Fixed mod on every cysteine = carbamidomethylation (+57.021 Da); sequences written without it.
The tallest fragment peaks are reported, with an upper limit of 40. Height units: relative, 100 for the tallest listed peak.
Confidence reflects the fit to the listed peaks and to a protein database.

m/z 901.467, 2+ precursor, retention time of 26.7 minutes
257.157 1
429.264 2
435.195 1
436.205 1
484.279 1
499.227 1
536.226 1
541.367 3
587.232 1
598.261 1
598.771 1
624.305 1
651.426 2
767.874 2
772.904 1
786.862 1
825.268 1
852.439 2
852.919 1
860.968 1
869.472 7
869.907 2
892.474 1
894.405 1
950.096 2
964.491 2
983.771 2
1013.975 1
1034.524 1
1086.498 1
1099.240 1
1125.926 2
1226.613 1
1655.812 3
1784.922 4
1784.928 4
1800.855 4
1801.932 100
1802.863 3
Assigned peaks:
435.195,y3 +CQK
541.367,b5
1655.812,b14
651.426,b6-H2O
869.472,p-CH4SO++
892.474,p-H2O++
1801.932,p
Candidates, best first:
  KSIVLQSHLDM[Oxidation]VCQK (weak, 60%)
  another sequence or form (weak, 40%)

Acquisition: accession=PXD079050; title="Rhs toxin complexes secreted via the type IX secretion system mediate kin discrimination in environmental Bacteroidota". Biological source: Chryseobacterium nematophagum. Recorded for this sample: material: culture supernatant (secreted proteins); time: overnight culture; extract: TCA precipitation. Proteins were subjected to digestion with trypsin. The mass spectrometer was timsTOF HT.